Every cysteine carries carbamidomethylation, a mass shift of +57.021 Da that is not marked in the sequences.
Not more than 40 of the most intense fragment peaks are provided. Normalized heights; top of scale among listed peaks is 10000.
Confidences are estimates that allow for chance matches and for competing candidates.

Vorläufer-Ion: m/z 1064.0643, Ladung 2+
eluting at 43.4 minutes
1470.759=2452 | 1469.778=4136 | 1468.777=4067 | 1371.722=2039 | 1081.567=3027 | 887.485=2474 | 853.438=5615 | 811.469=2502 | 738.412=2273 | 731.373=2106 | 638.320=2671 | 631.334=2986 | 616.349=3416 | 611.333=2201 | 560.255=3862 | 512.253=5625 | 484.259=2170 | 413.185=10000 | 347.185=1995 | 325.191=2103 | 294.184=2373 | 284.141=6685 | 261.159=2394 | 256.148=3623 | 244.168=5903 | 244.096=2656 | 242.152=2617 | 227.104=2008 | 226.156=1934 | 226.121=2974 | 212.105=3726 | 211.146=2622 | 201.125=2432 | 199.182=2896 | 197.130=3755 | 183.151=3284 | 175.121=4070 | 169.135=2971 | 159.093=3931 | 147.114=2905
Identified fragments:
y1+	147.114
Imm-W	159.093
a2+	169.135
b2+	197.130
y2+	261.159
int PWE	413.185
a4+	484.259
b4+	512.253
int PWEF	560.255
y5+	616.349
y6+	731.373
b7+	853.438
y12+	1371.722
y13+	1468.777
y13+ M+1	1469.778
Sequence: VPWEFPPDTTLLDLQNNK (confidence 90%)
Modifications: none
Chemical formula: C98H147N23O30
Calculated mass: 2126.0684 Da
Precursor mass error: +21.4 ppm
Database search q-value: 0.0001
Protein match: Decorin (Dcn, Q01129)
Protein positions: 70-87
Neutral mass: 2126.114 Da
Order taken from the database: V1-P2, W3-E4, D8-L12, L14-N16

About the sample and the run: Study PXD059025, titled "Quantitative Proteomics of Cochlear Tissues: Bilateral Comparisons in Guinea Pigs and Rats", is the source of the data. Organisms in this study: Rattus norvegicus and Cavia porcellus. Sample details: run type: fraction series; material: cochlea (whole tissue); health: healthy; extract: SDS-PAGE in-gel trypsin digest; fraction: gel slice 4. Protein cleavage by trypsin. Acquisition: HCD on Q Exactive.